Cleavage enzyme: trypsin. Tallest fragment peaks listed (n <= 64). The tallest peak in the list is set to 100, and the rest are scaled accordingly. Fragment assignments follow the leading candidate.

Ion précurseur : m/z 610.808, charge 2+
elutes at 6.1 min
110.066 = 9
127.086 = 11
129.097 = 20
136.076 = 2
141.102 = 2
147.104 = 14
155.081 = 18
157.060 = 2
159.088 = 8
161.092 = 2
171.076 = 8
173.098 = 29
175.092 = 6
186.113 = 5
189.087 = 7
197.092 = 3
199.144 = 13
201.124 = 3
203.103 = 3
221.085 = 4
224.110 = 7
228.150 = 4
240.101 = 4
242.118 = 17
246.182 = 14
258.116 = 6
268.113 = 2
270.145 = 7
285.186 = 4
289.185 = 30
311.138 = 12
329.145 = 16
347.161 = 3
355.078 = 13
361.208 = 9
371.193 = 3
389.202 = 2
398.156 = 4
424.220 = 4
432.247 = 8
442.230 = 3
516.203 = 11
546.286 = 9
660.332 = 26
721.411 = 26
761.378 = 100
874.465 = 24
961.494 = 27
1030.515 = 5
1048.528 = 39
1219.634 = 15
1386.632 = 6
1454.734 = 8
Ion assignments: 155.081 -> b2-H2O, 161.092 -> internal-TS-CO, 171.076 -> internal-TS-H2O, 189.087 -> internal-TS, 201.124 -> internal-SI, 246.182 -> y2, 329.145 -> b4-H2O, 347.161 -> b4, 361.208 -> y3, 389.202 -> internal-TSSI, 432.247 -> y4, 442.230 -> b5-H2O, 546.286 -> y5, 660.332 -> y6, 761.378 -> y7, 874.465 -> y8, 961.494 -> y9, 1030.515 -> y10-H2O, 1048.528 -> y10
Match: ATSSITNNADVK [confident]
PTMs: none
Share of listed intensity explained: 51%
Bonds covered: 9 of 11
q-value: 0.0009
Precursor neutral mass: 1219.601 Da
Residues the ladder does not order: A1-T2, V11-K12